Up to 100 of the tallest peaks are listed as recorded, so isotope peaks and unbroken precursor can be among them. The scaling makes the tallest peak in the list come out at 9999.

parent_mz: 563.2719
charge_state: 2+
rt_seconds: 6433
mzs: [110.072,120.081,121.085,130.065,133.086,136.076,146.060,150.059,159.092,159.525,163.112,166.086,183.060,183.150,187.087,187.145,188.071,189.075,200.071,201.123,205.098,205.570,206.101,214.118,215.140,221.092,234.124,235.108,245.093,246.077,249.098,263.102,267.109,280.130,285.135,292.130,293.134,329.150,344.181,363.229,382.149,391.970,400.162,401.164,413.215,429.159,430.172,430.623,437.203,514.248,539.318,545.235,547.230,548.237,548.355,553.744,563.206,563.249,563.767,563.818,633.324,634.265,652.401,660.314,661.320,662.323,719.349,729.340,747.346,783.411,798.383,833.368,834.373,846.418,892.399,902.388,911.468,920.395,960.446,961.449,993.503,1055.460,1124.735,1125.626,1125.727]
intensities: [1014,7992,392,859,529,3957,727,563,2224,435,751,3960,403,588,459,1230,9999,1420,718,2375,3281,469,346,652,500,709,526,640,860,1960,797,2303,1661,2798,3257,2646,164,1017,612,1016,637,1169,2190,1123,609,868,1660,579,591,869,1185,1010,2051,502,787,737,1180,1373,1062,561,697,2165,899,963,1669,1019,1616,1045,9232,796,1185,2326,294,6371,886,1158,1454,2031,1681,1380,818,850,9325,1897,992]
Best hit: EHYFGLVNF (almost certain, 99%)
Formula: C55H72N12O14
Precursor mass error: +0.1 ppm
Matched intensity: 33%
Bonds covered: 6 of 8
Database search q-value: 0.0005
Observed mass: 1124.529 Da
Order not fixed by the main ion series: E1-H2, F4-G5
Annotated peaks: b6 at 747.346; F immonium at 120.081; b7 at 846.418; y1 at 166.086; Y immonium at 136.076; y2 at 280.130; y2-17 at 263.102; b5 at 634.265; b2 at 267.109; b3 at 430.172; a6 at 719.349; b6-18 at 729.340; H immonium at 110.072; b2-18 at 249.098; F immonium isotope at 121.085

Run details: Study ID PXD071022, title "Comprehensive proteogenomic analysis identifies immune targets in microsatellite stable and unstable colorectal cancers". The sample originates from Homo sapiens. Recorded for this sample: material: primary tumor tissue (colon); clinical group: colorectal adenocarcinoma; extract: HLA class I peptides (W6/32 immunoprecipitation). No protease step here; the peptides were measured undigested. The data come from Orbitrap Ascend.